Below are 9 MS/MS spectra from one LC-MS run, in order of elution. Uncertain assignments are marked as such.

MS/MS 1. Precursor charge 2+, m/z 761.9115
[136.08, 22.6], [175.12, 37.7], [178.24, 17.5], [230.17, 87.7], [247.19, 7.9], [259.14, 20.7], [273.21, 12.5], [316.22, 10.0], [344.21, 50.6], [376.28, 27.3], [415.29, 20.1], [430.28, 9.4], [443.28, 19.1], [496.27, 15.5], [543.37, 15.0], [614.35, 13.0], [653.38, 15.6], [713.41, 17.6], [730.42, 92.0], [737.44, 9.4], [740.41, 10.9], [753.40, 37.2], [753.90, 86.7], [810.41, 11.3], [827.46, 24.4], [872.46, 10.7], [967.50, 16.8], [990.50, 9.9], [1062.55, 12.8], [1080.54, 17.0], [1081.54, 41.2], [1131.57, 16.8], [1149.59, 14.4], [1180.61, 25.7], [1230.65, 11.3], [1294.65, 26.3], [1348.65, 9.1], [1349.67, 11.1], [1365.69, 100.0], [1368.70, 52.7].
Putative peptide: [TMT6plex]-NVNGVNYASVTR (0.99)
PTMs: a TMT 6/10/11-plex tag on the N-terminus
Error: -1.2 ppm
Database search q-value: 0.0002
Residues whose order the peaks leave open: N3-G4, Y7-T11
Ion assignments: 136.08 immonium Y, 175.12 y_1, 230.17 intact tag, 259.14 y_2-NH3, 316.22 a_1, 344.21 b_1, 415.29 a_2, 443.28 b_2, 614.35 b_4, 713.41 b_5, 753.40 precursor-NH3++, 810.41 y_7, 827.46 b_6, 1080.54 y_10

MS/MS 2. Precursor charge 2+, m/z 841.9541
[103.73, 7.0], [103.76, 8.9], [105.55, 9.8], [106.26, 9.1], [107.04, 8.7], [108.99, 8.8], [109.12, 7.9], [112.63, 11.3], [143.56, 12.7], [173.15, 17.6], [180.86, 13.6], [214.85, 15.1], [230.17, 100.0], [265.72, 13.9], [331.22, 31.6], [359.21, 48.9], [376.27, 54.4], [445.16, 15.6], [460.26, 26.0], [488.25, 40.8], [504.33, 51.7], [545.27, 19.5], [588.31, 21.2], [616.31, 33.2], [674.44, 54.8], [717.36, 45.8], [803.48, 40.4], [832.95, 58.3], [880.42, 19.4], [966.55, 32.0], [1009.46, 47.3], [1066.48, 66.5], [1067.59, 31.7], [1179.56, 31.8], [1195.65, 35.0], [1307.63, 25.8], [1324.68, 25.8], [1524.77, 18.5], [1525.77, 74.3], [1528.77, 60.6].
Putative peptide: [TMT6plex]-EEQESQAIYK[TMT6plex] (0.45); other (0.55)
Ion assignments: 230.17 intact tag, 331.22 a_1, 359.21 b_1, 376.27 y_1, 460.26 a_2, 488.25 b_2, 588.31 a_3, 616.31 b_3, 832.95 precursor-H2O++, 1067.59 y_7, 1195.65 y_8, 1307.63 b_9, 1324.68 y_9

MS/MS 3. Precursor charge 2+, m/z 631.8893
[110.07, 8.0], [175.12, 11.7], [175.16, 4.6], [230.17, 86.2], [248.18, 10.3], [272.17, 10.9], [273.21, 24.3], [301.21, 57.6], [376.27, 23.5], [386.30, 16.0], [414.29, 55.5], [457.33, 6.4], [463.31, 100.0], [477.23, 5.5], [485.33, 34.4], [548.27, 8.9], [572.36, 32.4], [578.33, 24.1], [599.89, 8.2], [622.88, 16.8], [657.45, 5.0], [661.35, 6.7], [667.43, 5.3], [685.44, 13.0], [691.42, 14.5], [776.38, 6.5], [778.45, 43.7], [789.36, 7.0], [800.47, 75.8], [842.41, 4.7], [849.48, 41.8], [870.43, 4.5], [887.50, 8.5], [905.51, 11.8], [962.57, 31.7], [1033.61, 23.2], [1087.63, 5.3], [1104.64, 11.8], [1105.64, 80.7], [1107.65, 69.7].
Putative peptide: unassigned

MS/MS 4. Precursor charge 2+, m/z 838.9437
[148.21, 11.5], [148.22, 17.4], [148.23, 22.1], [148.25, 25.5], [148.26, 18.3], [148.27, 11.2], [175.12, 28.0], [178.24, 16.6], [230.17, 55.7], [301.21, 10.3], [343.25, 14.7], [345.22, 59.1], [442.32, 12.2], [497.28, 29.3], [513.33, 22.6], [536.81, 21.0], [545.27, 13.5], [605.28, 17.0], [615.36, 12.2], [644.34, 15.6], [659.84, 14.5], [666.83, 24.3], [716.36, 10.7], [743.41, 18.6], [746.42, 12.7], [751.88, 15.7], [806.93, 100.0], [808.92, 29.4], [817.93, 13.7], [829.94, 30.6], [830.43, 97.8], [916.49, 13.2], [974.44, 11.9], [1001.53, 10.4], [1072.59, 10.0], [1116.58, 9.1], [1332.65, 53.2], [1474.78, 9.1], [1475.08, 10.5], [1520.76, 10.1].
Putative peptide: [TMT6plex]-EMDRETLIDVAR (0.65); other (0.35)
Ion assignments: 175.12 y_1, 230.17 intact tag, 345.22 y_3, 536.81 y_9++, 605.28 b_3, 659.84 y_11++, 666.83 b_9++, 716.36 b_10++, 751.88 b_11++, 829.94 precursor-H2O++, 830.43 precursor-NH3++, 916.49 y_8, 974.44 b_6-NH3, 1072.59 y_9, 1332.65 b_9

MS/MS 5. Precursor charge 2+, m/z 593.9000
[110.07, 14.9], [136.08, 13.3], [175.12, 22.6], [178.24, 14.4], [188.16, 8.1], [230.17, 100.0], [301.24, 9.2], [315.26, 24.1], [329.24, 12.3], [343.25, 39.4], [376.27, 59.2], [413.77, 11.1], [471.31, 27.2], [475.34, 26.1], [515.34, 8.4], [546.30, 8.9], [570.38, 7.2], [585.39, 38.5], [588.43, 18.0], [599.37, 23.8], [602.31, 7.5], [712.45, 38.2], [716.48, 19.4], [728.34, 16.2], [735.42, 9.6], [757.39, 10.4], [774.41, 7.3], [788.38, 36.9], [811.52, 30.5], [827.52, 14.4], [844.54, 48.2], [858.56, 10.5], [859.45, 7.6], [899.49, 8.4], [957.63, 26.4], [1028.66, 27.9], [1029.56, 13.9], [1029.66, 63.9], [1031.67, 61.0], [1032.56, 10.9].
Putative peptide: unknown

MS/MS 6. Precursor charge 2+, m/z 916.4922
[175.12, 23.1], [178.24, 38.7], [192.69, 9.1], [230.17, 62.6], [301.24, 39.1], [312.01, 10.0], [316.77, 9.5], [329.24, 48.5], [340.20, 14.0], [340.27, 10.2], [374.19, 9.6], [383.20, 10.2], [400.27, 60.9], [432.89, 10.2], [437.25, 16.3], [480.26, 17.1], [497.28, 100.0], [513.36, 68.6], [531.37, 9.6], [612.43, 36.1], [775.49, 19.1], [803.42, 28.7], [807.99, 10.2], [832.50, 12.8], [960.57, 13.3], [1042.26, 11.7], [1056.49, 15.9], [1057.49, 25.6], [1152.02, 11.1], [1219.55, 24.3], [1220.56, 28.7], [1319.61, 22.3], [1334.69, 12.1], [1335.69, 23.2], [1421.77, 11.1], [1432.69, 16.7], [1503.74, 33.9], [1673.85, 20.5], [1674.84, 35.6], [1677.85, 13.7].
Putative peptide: no peptide assigned

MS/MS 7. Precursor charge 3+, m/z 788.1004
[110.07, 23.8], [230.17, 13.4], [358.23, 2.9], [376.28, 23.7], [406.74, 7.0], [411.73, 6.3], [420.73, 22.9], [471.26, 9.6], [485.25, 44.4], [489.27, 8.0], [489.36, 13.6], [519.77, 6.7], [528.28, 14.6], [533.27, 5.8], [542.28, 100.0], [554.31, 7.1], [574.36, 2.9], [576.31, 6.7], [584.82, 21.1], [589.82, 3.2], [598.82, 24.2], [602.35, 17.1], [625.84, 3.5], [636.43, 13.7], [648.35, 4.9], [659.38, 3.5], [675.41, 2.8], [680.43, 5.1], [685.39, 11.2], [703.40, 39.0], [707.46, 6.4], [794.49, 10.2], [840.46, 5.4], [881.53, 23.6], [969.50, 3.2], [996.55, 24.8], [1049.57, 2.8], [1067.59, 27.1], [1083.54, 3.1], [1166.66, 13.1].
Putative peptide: not identified

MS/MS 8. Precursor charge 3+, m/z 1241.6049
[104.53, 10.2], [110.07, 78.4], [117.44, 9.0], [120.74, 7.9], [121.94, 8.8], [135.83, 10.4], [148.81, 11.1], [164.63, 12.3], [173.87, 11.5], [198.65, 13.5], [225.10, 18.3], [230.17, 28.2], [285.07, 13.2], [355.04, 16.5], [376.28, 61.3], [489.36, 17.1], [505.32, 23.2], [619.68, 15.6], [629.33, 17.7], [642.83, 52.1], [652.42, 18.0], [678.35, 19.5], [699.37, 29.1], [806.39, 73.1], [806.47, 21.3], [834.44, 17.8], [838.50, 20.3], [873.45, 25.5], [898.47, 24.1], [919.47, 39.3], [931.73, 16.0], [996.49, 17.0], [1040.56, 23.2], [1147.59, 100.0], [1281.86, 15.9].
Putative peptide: not identified

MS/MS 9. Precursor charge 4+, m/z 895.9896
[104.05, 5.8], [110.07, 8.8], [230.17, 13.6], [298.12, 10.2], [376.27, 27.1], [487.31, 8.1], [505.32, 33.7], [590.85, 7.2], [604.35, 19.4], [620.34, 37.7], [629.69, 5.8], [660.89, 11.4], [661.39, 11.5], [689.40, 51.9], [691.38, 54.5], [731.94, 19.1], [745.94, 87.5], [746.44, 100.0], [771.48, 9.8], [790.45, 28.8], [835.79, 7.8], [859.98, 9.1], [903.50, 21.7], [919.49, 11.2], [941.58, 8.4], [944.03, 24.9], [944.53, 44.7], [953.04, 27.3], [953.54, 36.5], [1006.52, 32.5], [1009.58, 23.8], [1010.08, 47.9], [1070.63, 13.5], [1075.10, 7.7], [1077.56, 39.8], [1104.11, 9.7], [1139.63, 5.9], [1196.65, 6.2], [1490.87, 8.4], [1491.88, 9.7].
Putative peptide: unassigned

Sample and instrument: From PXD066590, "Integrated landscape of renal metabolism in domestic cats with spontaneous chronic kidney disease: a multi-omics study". Organism: Felis catus. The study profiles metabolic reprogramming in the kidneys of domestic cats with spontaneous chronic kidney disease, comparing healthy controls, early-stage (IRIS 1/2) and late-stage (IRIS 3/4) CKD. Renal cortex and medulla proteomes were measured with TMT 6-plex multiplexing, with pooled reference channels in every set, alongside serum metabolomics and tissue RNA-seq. Experimental condition: material: kidney cortex. Digest: trypsin. Measured on Orbitrap Fusion Lumos.